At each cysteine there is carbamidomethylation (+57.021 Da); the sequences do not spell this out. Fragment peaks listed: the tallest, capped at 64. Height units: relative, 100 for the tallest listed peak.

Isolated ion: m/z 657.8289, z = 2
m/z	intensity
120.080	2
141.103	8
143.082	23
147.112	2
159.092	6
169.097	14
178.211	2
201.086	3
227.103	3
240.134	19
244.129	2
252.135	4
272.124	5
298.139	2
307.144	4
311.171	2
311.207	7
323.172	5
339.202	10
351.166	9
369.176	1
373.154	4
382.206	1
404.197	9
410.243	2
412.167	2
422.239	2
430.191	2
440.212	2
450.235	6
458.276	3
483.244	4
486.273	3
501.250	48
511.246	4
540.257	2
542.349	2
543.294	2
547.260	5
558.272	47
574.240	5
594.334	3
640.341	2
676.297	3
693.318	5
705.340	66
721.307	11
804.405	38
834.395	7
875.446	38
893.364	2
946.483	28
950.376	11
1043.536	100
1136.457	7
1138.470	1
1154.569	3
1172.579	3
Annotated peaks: y1 = 147.11 | y2 = 307.14 | y3 = 404.20 | y4 = 501.25 | y5 = 558.27 | y6 = 705.34 | y7 = 804.41 | y8 = 875.45 | y9 = 946.48 | y10 = 1043.54 | y11 = 1172.58 | b2 = 143.08 | b3 = 272.12 | b4 = 369.18 | b5 = 440.21 | y11-H2O = 1154.57 | b4-H2O = 351.17 | a3 = 244.13 | int. PA-CO = 141.10 | int. PA = 169.10 | int. AE = 201.09 | int. EP = 227.10 | int. PAA = 240.13 | int. GPP = 252.14 | int. AEP = 298.14 | int. PAAV = 339.20 | int. GPPC = 412.17 | int. PAAVF = 486.27 | int. PAAVFG = 543.29 | immonium F = 120.08
Best candidate: AAEPAAVFGPPCK, 0.99
Calculated monoisotopic mass: 1313.6438 Da; Precursor mass error: -0.4 ppm; Matched intensity: 82%; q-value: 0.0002; Source protein: Enhancer of mRNA-decapping protein 4 isoform X1 (LOC113501101, A0A7E5WB31); Residues: 1229-1241

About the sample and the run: Organisms in this study: Spodoptera frugiperda and Trichoplusia ni. Sample conditions: strain: High Five; material: cells; extract: tryptic peptides, high pH reversed-phase prefractionated; method: MaxQuant Andromeda peak list, HCD FTMS. Proteolysis: trypsin. Peaks come from MaxQuant's processed lists, in which most multiply charged fragments are given as 1+.